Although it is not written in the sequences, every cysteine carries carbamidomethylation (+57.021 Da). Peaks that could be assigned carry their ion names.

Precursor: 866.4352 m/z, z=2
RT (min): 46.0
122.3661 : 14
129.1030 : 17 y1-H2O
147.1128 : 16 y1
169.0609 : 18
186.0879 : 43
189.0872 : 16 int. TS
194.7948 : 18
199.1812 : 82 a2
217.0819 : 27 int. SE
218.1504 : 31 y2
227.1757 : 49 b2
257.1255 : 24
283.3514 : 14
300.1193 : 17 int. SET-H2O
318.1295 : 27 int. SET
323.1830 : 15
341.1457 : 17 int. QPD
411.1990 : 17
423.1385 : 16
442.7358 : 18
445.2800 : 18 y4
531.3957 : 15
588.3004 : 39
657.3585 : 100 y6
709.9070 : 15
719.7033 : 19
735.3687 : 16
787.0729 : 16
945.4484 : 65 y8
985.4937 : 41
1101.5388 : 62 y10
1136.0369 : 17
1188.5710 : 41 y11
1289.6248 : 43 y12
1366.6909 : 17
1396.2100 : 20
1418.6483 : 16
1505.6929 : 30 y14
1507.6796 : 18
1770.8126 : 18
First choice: LISETSGVCQPDQVAK
Chance of being right: 0.99
Mods: only the fixed ones; Calculated mass: 1730.8509 Da; Precursor mass error: +2.9 ppm; Intensity explained: 59%; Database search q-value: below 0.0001; Residues the ladder does not order: S3-E4, G7-V8, C9-Q10, P11-D12, Q13-V14

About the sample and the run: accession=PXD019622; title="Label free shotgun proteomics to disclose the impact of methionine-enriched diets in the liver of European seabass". Organism(s): Dicentrarchus labrax. Sample details: material: liver; time: 85 days of feeding. Proteins were cut into peptides with trypsin. Mass spectrometer: Q Exactive.